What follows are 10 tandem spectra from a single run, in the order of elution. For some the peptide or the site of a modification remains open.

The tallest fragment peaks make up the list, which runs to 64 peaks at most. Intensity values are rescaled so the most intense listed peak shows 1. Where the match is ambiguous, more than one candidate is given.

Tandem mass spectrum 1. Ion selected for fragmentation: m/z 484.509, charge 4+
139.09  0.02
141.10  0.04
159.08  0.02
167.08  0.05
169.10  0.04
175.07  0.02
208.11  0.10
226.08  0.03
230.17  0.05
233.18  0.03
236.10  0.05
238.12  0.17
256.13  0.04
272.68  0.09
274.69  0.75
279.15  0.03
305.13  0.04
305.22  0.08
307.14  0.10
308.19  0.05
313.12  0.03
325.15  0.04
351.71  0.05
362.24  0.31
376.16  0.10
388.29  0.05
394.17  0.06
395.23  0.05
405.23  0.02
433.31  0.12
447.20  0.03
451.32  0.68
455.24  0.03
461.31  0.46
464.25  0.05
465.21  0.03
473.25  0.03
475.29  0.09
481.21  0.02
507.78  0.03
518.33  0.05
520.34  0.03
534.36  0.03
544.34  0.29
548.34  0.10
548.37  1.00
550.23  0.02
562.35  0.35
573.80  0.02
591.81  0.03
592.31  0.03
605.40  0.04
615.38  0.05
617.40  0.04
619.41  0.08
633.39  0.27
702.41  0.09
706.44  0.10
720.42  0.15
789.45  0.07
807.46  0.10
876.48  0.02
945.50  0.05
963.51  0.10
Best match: (+304.21)-GVTASSSS(+79.97)PASAPK(+304.21)
Confidence: likely
Runners-up: (+304.21)-GVTASSS(+79.97)SPASAPK(+304.21), unlikely; (+304.21)-GVTASS(+79.97)SSPASAPK(+304.21), unlikely
Positional isomers that this scan does not fully resolve.
Ions assigned, assuming the first:
548.37 → y2
274.69 → y2 2+
451.32 → y1
461.31 → b2
562.35 → b3
362.24 → b1
544.34 → b3-H2O
633.39 → b4
238.12 → PAS-H2O internal
720.42 → b5
433.31 → a2
807.46 → b6
963.51 → b8-H3PO4
706.44 → y4
702.41 → b5-H2O
305.22 → intact tag
619.41 → y3
789.45 → b6-H2O
615.38 → b4-H2O
256.13 → PAS internal
141.10 → PA-CO internal
169.10 → PA internal
605.40 → a4
534.36 → a3
876.48 → b7-H2O
159.08 → AS internal
175.07 → SS internal

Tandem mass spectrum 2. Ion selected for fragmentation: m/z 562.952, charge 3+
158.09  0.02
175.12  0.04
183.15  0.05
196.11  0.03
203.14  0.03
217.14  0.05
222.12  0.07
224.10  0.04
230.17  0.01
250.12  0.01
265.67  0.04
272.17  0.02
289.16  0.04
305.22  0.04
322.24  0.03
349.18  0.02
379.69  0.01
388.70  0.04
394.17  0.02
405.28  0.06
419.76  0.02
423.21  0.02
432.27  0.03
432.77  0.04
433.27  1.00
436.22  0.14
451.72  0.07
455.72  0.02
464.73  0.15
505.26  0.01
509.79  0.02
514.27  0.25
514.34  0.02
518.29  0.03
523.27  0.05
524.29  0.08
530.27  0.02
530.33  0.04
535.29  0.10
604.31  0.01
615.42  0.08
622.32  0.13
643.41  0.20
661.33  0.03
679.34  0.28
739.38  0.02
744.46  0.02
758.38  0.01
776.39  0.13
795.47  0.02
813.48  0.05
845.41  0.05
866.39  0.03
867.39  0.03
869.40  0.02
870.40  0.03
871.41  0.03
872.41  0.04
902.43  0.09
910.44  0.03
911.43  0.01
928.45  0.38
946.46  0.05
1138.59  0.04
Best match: (+304.21)-QPLTS(+79.97)PGSVSSSR
Confidence: confident
Calculated mass: 1685.8310 Da; Explained intensity: 56%
Ions assigned:
433.27 → b1
679.34 → y7
643.41 → b3
436.22 → y4
622.32 → y6
776.39 → y8
535.29 → y5
615.42 → a3
405.28 → a1
813.48 → b5-H3PO4
946.46 → y10-H3PO4
845.41 → y9-H3PO4
388.70 → y8 2+
530.33 → b2
175.12 → y1
305.22 → intact tag
661.33 → y7-H2O
349.18 → y3
158.09 → y1-NH3
423.21 → y9-H3PO4 2+
744.46 → b4
758.38 → y8-H2O
379.69 → y8-H2O 2+
604.31 → y6-H2O

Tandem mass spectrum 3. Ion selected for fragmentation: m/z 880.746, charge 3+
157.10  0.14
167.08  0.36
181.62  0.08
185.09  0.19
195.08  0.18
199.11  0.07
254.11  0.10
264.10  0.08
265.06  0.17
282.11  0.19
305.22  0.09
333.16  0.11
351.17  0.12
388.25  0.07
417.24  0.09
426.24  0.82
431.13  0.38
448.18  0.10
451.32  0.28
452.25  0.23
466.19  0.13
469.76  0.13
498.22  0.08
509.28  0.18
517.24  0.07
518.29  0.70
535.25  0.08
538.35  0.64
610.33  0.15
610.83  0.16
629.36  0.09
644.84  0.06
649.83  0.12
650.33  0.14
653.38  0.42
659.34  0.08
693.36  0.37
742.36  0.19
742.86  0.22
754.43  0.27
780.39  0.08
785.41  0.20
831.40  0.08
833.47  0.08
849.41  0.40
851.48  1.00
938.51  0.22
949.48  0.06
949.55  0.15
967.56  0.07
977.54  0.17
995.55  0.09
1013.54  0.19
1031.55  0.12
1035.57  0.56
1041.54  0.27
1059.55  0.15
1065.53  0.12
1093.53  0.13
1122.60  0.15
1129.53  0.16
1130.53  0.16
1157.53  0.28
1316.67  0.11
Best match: (+304.21)-M(+15.99)GPSSS(+79.97)PIPS(+79.97)PSPSPTDSK(+304.21)
Confidence: confident
Calculated mass: 2639.2088 Da; Explained intensity: 72%
Ions assigned:
851.48 → y5
426.24 → y5 2+
518.29 → y7 2+
538.35 → y2
1035.57 → y7
653.38 → y3
849.41 → b6-H3PO4
693.36 → b4
167.08 → PS-H2O internal
1157.53 → b8
451.32 → y1
754.43 → y4
452.25 → b1
742.86 → y11 2+ 13C
938.51 → y6
742.36 → y11 2+
185.09 → PS internal
509.28 → b2
265.06 → S(+79.97)P internal
1130.53 → a8 13C
1129.53 → a8
610.83 → y9 2+ 13C
1122.60 → y8
1059.55 → b8-H3PO4
610.33 → y9 2+
157.10 → PS-CO internal
1093.53 → b8-CH4SO
469.76 → y6 2+
629.36 → b4-CH4SO
305.22 → intact tag
417.24 → y5-H2O 2+
498.22 → PSPTD internal
833.47 → y5-H2O
780.39 → b5
199.11 → PT internal
644.84 → y10-H3PO4 2+

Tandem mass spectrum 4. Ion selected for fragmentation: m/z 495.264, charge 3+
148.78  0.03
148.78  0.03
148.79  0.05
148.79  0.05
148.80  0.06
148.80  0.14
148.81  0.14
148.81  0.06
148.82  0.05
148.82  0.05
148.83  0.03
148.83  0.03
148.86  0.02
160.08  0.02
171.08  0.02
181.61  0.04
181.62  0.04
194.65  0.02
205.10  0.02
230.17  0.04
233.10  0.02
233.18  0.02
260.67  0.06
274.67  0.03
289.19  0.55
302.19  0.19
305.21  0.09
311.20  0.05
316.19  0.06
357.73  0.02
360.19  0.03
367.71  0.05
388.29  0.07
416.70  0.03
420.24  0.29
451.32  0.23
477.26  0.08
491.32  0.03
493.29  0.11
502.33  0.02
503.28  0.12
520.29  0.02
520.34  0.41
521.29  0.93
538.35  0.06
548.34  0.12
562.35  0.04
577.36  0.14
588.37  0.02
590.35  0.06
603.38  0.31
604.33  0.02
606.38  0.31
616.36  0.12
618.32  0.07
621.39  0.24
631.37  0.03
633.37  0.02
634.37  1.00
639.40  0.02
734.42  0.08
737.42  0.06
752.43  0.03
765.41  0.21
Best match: (+304.21)-DTLMTS(+79.97)K(+304.21)
Confidence: confident
Calculated mass: 1482.7650 Da; Explained intensity: 60%
Ions assigned:
634.37 → b3
521.29 → b2
520.34 → y2-H3PO4
606.38 → a3
420.24 → b1
621.39 → y3-H3PO4
451.32 → y1
765.41 → b4
616.36 → b3-H2O
503.28 → b2-H2O
493.29 → a2
305.21 → intact tag
618.32 → y2
260.67 → y2-H3PO4 2+
737.42 → a4
311.20 → y3-H3PO4 2+
360.19 → y3 2+
416.70 → y4-H2O 2+
752.43 → y4-H3PO4
233.10 → MT internal
205.10 → MT-CO internal

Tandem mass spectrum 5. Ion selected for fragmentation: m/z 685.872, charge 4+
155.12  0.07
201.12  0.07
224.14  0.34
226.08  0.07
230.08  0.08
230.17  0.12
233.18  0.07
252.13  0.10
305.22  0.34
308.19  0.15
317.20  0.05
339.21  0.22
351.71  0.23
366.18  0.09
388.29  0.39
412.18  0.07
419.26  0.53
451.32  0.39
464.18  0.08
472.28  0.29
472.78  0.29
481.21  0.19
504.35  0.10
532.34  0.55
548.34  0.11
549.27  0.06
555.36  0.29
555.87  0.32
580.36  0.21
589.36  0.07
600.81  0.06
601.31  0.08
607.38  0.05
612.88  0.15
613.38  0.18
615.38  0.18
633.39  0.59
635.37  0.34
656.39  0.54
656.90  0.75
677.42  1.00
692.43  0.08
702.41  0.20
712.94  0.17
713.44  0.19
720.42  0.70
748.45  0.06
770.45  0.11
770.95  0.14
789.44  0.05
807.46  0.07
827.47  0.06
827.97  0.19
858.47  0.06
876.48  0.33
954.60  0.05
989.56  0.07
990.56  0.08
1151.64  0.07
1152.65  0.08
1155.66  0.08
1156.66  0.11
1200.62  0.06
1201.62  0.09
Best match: (+304.21)-NLTSSS(+79.97)LNDISDK(+304.21)PEK(+304.21)
Confidence: probable
Calculated mass: 2739.4513 Da; Explained intensity: 71%
Ions assigned:
677.42 → y3
656.90 → y6 2+ 13C
720.42 → b4
633.39 → b3
532.34 → b2
656.39 → y6 2+
419.26 → b1
451.32 → y1
305.22 → intact tag
635.37 → SDK(+304.21) internal
876.48 → b6-H3PO4
555.87 → y4 2+ 13C
555.36 → y4 2+
339.21 → y3 2+
580.36 → y2
702.41 → b4-H2O
713.44 → y7 2+ 13C
615.38 → b3-H2O
613.38 → y5 2+ 13C
712.94 → y7 2+
612.88 → y5 2+
770.95 → y8 2+ 13C
770.45 → y8 2+
548.34 → DK(+304.21) internal
504.35 → a2
230.08 → ND internal
990.56 → b7-H3PO4 13C
692.43 → a4
201.12 → IS internal
807.46 → b5
989.56 → b7-H3PO4
748.45 → ISDK(+304.21) internal
827.47 → y9 2+
789.44 → b5-H2O

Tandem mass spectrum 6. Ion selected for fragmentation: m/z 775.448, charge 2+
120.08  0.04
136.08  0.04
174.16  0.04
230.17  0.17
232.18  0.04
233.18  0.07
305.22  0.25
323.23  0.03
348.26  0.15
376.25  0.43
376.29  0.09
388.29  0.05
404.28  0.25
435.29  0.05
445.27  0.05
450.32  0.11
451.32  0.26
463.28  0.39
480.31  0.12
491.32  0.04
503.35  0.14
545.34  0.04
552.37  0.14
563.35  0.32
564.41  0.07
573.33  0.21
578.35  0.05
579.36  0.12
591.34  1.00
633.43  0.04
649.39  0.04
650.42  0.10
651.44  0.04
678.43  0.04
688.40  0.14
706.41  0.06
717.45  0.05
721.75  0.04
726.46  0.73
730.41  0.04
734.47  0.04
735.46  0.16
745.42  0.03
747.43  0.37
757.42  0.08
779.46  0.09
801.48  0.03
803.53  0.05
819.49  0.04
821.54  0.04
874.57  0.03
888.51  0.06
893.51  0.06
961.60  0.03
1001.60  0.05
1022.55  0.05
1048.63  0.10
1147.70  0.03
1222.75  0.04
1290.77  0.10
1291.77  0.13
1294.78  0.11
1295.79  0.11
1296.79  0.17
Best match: (+304.21)-VSSAGLS(+79.97)LK(+304.21)
Confidence: confident
Calculated mass: 1548.8774 Da; Explained intensity: 30%
Ions assigned:
726.46 → p-H3PO4 2+
451.32 → y1
305.22 → intact tag
404.28 → b1
688.40 → b5-H2O
1048.63 → y8-H3PO4
376.29 → a1
564.41 → y2
888.51 → b7-H3PO4
706.41 → b5
803.53 → y5-H3PO4
1001.60 → b8-H3PO4
578.35 → b3
649.39 → b4
491.32 → b2
633.43 → y3-H3PO4
819.49 → b6
874.57 → y6-H3PO4
801.48 → b6-H2O
961.60 → y7-H3PO4

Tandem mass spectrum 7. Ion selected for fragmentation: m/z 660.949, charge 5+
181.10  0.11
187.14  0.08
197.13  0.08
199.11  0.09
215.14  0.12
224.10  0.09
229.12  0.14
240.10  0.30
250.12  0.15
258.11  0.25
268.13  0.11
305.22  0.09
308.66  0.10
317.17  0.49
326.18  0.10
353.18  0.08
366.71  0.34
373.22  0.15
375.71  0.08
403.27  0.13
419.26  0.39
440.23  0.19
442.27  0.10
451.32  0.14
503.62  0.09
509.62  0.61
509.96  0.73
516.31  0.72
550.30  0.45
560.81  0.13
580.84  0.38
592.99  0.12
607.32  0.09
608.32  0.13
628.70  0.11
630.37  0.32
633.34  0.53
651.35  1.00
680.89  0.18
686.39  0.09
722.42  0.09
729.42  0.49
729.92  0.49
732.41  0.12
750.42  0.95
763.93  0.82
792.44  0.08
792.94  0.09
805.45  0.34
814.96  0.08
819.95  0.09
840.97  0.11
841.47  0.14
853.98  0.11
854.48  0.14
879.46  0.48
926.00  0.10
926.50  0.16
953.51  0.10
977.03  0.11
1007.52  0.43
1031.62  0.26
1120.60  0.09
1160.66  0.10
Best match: (+304.21)-NMTVEQLLTGSPTS(+79.97)PTVEPEK(+304.21)PTR
Confidence: probable
Runners-up: (+304.21)-NMTVEQLLTGS(+79.97)PTSPTVEPEK(+304.21)PTR, unlikely
Positional isomers that this scan does not fully resolve.
Calculated mass: 3299.6970 Da; Explained intensity: 64%
Ions assigned, assuming the first:
651.35 → b3
750.42 → b4
763.93 → y11-H3PO4 2+
516.31 → y6 2+
633.34 → b3-H2O
729.92 → y10 2+ 13C
729.42 → y10 2+
879.46 → b5
550.30 → b2
1007.52 → b6
419.26 → b1
580.84 → y7 2+
630.37 → y8 2+
240.10 → EQ-H2O internal
1031.62 → y6
258.11 → EQ internal
680.89 → y9 2+
373.22 → y3
229.12 → VE internal
403.27 → y4 2+
608.32 → y13 3+
732.41 → b4-H2O
215.14 → LT internal
181.10 → PT-H2O internal
1160.66 → y7
199.11 → PT internal
1120.60 → b7
722.42 → a4
305.22 → intact tag
197.13 → LT-H2O internal
187.14 → LT-CO internal

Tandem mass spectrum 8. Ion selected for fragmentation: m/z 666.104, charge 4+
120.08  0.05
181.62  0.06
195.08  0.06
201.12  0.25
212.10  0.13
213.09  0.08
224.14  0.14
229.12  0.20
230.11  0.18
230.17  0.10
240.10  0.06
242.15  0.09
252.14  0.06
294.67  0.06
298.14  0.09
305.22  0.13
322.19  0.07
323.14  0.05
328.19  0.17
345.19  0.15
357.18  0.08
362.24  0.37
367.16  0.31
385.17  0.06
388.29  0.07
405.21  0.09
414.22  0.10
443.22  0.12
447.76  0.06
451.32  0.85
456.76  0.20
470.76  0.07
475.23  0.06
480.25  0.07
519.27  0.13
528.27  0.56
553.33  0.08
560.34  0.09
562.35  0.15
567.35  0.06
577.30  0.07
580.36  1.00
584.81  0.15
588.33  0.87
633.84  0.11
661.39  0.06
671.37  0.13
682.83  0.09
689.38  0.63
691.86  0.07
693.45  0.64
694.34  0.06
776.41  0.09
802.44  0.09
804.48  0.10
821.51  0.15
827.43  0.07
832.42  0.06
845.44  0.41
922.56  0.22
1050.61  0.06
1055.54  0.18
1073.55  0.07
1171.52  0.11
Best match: (+304.21)-GPETSS(+79.97)LDLVDIQTQLEK(+304.21)
Confidence: probable
Runners-up: (+304.21)-GPETS(+79.97)SLDLVDIQTQLEK(+304.21), unlikely
Positional isomers that this scan does not fully resolve.
Calculated mass: 2660.3807 Da; Explained intensity: 65%
Ions assigned, assuming the first:
580.36 → y2
588.33 → b3
451.32 → y1
693.45 → y3
689.38 → b4
845.44 → b6-H3PO4
362.24 → b1
201.12 → LD-CO internal
922.56 → y5
229.12 → LD internal
230.11 → QT internal
328.19 → DLV internal
562.35 → y2-H2O
821.51 → y4
212.10 → QT-H2O internal
671.37 → b4-H2O
305.22 → intact tag
443.22 → DLVD internal
1171.52 → b8
804.48 → y4-NH3
560.34 → a3
242.15 → IQ internal
776.41 → b5
357.18 → DIQ internal
1073.55 → b8-H3PO4
661.39 → a4
1050.61 → y6

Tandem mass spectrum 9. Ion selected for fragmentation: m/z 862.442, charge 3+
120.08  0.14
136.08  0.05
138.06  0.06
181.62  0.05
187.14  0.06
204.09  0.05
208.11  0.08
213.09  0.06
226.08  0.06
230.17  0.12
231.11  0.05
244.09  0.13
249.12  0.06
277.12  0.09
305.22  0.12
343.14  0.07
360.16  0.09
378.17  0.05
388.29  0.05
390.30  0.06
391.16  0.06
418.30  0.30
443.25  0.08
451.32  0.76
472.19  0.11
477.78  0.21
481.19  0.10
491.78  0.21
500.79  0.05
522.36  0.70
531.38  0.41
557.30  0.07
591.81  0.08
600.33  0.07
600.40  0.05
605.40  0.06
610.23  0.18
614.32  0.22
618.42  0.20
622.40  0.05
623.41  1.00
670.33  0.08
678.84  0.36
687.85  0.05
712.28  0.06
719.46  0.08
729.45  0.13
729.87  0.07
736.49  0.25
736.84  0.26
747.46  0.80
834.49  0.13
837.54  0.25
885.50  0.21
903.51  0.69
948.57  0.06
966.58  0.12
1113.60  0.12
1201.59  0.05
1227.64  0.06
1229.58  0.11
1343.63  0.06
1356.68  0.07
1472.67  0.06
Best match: (+304.21)-LISESS(+79.97)PMNEFETLTAK(+304.21)
Confidence: confident
Calculated mass: 2584.2993 Da; Explained intensity: 69%
Ions assigned:
623.41 → y3
747.46 → b4
451.32 → y1
522.36 → y2
903.51 → b6-H3PO4
531.38 → b2
418.30 → b1
736.49 → y4
837.54 → y5
618.42 → b3
120.08 → Imm-F
834.49 → b5
244.09 → NE internal
729.45 → b4-H2O
966.58 → y6
305.22 → intact tag
1229.58 → b8
472.19 → PMNE internal
360.16 → FET-H2O internal
277.12 → EF internal
719.46 → y4-NH3
343.14 → PMN internal
249.12 → EF-CO internal
1472.67 → b10
390.30 → a1
1343.63 → b9
948.57 → y6-H2O
605.40 → y3-H2O
391.16 → NEF internal
226.08 → NE-H2O internal
378.17 → FET internal
1201.59 → a8
600.40 → b3-H2O

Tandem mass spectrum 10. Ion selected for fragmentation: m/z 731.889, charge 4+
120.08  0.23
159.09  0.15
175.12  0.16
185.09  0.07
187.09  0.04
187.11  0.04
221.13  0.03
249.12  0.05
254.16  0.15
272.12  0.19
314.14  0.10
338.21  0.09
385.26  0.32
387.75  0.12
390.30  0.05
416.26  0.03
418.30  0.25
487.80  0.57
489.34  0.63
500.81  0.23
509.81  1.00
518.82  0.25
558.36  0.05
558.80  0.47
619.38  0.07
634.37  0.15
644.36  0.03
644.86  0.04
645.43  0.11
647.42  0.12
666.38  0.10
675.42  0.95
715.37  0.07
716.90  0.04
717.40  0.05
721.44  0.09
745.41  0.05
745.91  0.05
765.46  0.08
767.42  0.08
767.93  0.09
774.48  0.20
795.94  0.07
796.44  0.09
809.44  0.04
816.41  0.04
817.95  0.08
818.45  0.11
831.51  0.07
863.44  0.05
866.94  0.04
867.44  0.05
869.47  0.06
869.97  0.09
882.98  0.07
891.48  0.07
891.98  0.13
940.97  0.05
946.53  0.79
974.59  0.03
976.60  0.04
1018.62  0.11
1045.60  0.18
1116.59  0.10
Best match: (+304.21)-LAWVGDVFTTTPTDPRPLTS(+79.97)PLR
Confidence: probable
Runners-up: (+304.21)-LAWVGDVFTTTPTDPRPLT(+79.97)SPLR, unlikely
Positional isomers that this scan does not fully resolve.
Calculated mass: 2923.5170 Da; Explained intensity: 74%
Ions assigned, assuming the first:
509.81 → y9-H3PO4 2+
675.42 → b3
946.53 → b6
489.34 → b2
558.80 → y9 2+
385.26 → y3
418.30 → b1
120.08 → Imm-F
774.48 → b4
272.12 → VGD internal
1045.60 → b7
175.12 → y1
254.16 → PR internal
159.09 → Imm-W
891.98 → y16-H3PO4 2+ 13C
647.42 → a3
818.45 → y15-H3PO4 2+ 13C
1018.62 → y9-H3PO4
1116.59 → y9
666.38 → y12-H3PO4 2+
314.14 → PTD internal
767.93 → y14-H3PO4 2+ 13C
817.95 → y15-H3PO4 2+
765.46 → y7-H3PO4
767.42 → y14-H3PO4 2+
891.48 → y16-H3PO4 2+
831.51 → b5
715.37 → y12 2+
249.12 → FT internal
863.44 → y7
390.30 → a1
717.40 → y13-H3PO4 2+ 13C
867.44 → y15 2+ 13C
816.41 → y14 2+
716.90 → y13-H3PO4 2+
866.94 → y15 2+
221.13 → FT-CO internal

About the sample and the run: Material from Mus musculus was analysed. The study tests whether chronic continuous hypoxia (11% oxygen) prevents neurodegeneration in a mouse Parkinson's disease model made by intrastriatal injection of alpha-synuclein preformed fibrils, with alpha-synuclein monomer as the control. Substantia nigra proteomes and phosphoproteomes from four groups (monomer or fibril injection, each under normoxia or hypoxia) were quantified by TMTpro multiplexing. Sample details: strain: C57BL/6J; material: substantia nigra; extract: phosphopeptide enrichment (Fe-NTA); method: TMTpro multiplex, Orbitrap LC-MS/MS; mixed conditions: alpha-synuclein monomer or preformed fibril injection, normoxia (21% oxygen) or hypoxia (11% oxygen). Protease used: trypsin. Fragmentation was carried out by HCD.